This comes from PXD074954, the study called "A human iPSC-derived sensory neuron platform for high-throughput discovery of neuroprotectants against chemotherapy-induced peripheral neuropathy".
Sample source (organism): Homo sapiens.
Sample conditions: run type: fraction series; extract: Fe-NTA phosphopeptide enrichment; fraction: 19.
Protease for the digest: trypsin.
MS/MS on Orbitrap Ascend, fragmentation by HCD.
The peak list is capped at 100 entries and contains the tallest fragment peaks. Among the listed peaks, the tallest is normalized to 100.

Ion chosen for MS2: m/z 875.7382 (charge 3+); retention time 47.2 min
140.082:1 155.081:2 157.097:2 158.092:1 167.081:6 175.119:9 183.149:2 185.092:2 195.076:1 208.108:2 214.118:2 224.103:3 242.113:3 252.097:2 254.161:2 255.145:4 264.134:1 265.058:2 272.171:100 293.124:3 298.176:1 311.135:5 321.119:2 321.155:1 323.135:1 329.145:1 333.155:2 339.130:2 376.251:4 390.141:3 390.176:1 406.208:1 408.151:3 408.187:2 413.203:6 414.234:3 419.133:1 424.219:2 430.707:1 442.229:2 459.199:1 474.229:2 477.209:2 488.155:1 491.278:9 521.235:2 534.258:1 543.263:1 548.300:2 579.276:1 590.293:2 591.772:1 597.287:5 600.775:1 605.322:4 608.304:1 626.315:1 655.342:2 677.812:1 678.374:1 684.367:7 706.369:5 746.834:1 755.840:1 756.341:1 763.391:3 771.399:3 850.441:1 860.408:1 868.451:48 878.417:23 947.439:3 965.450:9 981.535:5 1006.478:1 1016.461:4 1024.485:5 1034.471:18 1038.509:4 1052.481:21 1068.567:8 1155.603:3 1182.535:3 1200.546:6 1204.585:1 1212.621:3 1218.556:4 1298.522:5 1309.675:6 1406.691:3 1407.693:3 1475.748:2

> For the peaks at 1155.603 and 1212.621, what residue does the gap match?
The residue mass of glycine (G) is 57.021, which matches the gap of 57.018.

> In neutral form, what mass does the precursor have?
With 1.00728 as the proton mass, (m/z − 1.00728) × 3 = 2624.193 Da.

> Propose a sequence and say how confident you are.
[TMTpro]-ADGGTGDSSPS[Phospho]PGSSLPSPLSDPR [very likely, 90%]; else [TMTpro]-ADGGTGDSS[Phospho]PSPGSSLPSPLSDPR [long shot, 5%]
Positional isomers that this scan does not fully resolve.

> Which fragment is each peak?
175.12: y1, 272.17: y2, 474.23: y4, 684.37: y6, 771.40: y7, 868.45: y8, 981.54: y9, 1068.57: y10, 1155.60: y11, 1212.62: y12, 1309.68: y13, 655.34: y13++, 376.25: b1, 491.28: b2, 548.30: b3, 605.32: b4, 706.37: b5, 763.39: b6, 878.42: b7, 965.45: b8, 1052.48: b9, 158.09: y1-NH3, 254.16: y2-H2O, 255.15: y2-NH3, 850.44: y8-H2O, 1475.75: y15-H3PO4, 860.41: b7-H2O, 947.44: b8-H2O, 1034.47: b9-H2O, 1218.56: b11-H3PO4, 1298.52: b11-H2O, 678.37: a5, 1024.49: a9, 155.08: internal PG, 157.10: internal SP-CO, 167.08: internal SP-H2O, 185.09: internal SP, 224.10: internal PGS-H2O, 242.11: internal PGS, 265.06: internal PS[Phospho], 298.18: internal SLP, 329.15: internal PGSS, 413.20: internal PLSD, 419.13: internal PS[Phospho]PG, 442.23: internal PGSSL, 597.29: internal PSPLSD

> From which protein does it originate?
Protein bicaudal D homolog 2 (BICD2, Q8TD16), residues 598 to 621.